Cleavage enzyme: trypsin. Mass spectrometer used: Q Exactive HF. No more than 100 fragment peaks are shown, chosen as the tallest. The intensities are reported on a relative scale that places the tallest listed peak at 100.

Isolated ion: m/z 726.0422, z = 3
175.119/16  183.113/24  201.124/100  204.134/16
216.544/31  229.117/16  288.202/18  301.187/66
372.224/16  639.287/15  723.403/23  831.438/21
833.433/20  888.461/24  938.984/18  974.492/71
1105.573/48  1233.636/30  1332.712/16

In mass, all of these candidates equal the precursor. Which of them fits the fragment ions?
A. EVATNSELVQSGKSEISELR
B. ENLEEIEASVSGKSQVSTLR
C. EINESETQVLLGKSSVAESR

The answer is A.

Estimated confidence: secure
Identified fragments:
175.119	y1
201.124	a2
229.117	b2
288.202	y2
723.403	y13^2
831.438	y15^2
833.433	y7
888.461	y16^2
938.984	y17^2
974.492	y18^2
1105.573	y10
1233.636	y11
1332.712	y12